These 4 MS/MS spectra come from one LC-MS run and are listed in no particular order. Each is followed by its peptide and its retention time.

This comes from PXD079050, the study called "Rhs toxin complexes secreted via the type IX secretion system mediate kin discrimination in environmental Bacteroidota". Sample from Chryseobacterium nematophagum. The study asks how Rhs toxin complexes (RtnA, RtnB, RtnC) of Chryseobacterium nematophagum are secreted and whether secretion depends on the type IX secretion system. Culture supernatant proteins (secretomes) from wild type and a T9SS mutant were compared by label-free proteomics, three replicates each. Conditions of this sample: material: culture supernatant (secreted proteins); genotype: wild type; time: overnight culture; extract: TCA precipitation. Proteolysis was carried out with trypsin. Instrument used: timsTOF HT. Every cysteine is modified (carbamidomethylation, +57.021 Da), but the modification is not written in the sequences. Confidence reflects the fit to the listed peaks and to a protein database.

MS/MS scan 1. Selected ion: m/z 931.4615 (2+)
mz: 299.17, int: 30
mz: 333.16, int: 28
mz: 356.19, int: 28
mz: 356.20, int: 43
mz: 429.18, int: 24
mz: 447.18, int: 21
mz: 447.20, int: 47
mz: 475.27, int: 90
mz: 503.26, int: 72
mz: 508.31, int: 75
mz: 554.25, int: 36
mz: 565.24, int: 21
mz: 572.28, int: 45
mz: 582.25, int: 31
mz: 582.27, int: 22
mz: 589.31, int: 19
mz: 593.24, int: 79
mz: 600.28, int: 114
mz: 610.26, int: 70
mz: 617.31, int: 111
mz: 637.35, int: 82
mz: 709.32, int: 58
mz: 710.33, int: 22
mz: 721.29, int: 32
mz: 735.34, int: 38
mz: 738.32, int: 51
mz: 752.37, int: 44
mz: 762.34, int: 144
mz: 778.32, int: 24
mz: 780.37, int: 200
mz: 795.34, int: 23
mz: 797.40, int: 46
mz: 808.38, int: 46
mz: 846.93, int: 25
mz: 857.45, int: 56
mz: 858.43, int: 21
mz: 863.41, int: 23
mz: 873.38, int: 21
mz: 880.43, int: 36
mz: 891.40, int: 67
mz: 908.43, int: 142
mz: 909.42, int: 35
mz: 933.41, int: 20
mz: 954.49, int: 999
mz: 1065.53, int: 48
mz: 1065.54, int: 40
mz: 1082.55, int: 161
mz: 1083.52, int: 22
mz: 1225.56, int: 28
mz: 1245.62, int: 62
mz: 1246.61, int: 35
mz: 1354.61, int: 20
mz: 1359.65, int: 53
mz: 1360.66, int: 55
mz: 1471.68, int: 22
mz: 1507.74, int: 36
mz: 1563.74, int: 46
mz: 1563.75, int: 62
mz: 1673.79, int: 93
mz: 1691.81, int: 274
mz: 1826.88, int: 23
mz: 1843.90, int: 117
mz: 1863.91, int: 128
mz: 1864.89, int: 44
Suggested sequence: GIQGFNYQPGYEYVVK
Certainty: very high
Identified fragments: 299.17 b3, 333.16 int. QGF, 356.20 b4, 447.20 int. QGFN, 475.27 a5, 503.26 b5, 508.31 y4, 589.31 a6, 600.28 b6-NH3, 617.31 b6, 637.35 y5, 709.32 int. PGYEYV, 752.37 a7, 780.37 b7, 857.45 y7, 880.43 a8, 891.40 b8-NH3, 908.43 b8, 954.49 y8, 1065.53 y9-NH3, 1082.55 y9, 1225.56 b11, 1245.62 y10, 1354.61 b12, 1359.65 y11, 1360.66 y11 iso1, 1563.74 y13, 1673.79 y14-H2O, 1691.81 y14
Elution time: 43.8 minutes

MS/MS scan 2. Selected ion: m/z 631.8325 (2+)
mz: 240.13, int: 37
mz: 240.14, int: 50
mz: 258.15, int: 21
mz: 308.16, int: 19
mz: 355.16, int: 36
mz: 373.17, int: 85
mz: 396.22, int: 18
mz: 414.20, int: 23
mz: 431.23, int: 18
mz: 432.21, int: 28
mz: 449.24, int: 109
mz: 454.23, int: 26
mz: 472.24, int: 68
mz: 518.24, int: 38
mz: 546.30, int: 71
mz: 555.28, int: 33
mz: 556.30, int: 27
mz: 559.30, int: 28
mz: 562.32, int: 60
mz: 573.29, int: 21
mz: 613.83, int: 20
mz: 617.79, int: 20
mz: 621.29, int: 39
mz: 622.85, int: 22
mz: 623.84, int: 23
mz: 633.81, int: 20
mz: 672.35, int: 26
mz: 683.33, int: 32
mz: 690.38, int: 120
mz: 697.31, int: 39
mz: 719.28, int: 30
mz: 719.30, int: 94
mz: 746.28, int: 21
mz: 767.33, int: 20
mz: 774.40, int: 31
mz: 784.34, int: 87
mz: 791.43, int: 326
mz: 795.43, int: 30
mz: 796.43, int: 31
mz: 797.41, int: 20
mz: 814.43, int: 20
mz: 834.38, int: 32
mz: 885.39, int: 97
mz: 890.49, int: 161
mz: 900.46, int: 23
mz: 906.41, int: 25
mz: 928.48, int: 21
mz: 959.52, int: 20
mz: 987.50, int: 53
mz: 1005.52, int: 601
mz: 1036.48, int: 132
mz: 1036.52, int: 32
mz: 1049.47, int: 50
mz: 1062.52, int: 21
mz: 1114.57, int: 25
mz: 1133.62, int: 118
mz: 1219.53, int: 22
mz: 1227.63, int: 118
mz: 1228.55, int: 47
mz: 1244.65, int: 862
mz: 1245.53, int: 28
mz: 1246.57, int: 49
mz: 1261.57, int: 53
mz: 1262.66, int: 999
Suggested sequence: EKN[+0.9840]VTQINTSK
Certainty: very high
Identified fragments: 240.13 b2-H2O, 258.15 b2, 355.16 b3-H2O, 373.17 b3, 396.22 y7++, 431.23 y4-H2O, 432.21 y4-NH3, 449.24 y4, 454.23 b4-H2O, 472.24 b4, 555.28 b5-H2O, 562.32 y5, 573.29 b5, 683.33 b6-H2O, 690.38 y6, 774.40 y7-NH3, 791.43 y7, 796.43 b7-H2O, 797.41 b7-NH3, 814.43 b7, 890.49 y8, 928.48 b8, 987.50 y9-H2O, 1005.52 y9, 1133.62 y10, 1262.66 precursor
Elution time: 19.8 minutes

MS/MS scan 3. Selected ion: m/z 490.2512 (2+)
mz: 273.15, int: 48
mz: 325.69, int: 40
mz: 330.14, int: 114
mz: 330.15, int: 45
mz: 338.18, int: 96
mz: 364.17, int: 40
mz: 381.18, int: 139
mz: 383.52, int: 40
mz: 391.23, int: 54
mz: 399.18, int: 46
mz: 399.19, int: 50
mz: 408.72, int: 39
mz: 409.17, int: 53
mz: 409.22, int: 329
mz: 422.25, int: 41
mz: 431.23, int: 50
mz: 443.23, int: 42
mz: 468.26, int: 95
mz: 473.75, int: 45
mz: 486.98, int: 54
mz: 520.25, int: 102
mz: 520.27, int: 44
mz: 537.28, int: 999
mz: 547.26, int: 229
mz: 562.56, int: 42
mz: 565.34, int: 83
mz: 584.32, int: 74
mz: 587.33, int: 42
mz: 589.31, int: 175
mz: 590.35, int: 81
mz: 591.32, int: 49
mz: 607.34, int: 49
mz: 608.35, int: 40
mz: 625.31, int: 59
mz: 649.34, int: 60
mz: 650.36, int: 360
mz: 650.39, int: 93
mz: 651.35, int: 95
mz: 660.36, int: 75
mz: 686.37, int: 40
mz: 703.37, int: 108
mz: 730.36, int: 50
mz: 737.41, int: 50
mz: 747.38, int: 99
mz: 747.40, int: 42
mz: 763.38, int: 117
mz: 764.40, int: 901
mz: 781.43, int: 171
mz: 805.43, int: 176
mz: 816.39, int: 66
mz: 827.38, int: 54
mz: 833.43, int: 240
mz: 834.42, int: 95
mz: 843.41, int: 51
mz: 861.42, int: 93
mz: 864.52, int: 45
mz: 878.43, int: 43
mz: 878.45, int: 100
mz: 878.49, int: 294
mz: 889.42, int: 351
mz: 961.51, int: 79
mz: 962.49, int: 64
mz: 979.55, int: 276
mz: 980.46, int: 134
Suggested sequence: TNNIQAYR
Certainty: very high
Identified fragments: 325.69 y5++, 330.14 b3, 338.18 y2, 409.22 y3, 443.23 b4, 520.25 y4-NH3, 537.28 y4, 650.36 y5, 747.38 y6-NH3, 764.40 y6, 861.42 y7-NH3, 878.45 y7
Elution time: 28.1 minutes

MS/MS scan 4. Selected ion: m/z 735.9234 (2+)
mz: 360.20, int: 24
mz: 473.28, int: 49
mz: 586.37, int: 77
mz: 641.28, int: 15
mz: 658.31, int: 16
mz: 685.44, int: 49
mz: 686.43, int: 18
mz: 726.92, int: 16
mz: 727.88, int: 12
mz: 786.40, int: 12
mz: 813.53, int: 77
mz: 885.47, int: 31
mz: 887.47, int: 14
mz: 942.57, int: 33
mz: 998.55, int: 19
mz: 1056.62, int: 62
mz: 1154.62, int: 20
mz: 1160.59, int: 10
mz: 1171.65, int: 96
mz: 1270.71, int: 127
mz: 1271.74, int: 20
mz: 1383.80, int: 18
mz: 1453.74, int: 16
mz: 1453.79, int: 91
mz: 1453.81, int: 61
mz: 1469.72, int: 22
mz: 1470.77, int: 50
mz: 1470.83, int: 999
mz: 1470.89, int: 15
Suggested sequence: SLVDNEKVIIQGR
Certainty: very high
Identified fragments: 360.20 y3, 473.28 y4, 586.37 y5, 641.28 b6-NH3, 658.31 b6, 685.44 y6, 726.92 precursor-H2O++, 786.40 b7, 813.53 y7, 885.47 b8, 942.57 y8, 998.55 b9, 1056.62 y9, 1154.62 y10-NH3, 1171.65 y10, 1270.71 y11, 1383.80 y12, 1470.83 precursor
Elution time: 32.8 minutes